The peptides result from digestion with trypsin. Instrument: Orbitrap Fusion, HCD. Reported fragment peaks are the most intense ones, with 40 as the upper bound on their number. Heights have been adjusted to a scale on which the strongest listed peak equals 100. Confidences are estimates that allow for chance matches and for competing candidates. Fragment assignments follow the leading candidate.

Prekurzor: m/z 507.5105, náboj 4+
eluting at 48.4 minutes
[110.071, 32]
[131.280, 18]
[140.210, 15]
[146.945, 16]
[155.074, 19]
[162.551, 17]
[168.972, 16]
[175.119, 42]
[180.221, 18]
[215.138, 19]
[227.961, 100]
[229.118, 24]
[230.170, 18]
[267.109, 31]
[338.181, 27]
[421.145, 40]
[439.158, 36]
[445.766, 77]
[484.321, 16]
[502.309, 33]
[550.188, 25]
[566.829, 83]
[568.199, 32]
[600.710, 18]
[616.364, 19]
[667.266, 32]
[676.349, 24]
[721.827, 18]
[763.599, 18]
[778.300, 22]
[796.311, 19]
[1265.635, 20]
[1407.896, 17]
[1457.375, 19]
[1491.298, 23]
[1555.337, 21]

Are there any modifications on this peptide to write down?
Yes - a TMT 6/10/11-plex tag on K15.

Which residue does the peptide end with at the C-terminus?
That is arginine (R).

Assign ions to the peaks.
y1 +R 175.119, y6++ 445.766, y7++ +L 502.309, y8++ +E 566.829, y9++ +V 616.364, b2 +EH 267.109, b4 +GD 439.158, b5 +E 568.199, b6 +V 667.266, b7 +E 796.311, b4-H2O 421.145, b5-H2O 550.188, b7-H2O 778.300, prec+++ 676.349, int. EV 229.118, imm H 110.071, whole tag 230.170

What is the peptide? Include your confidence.
EHGDEVEVELAETGK[TMT6plex]R (secure)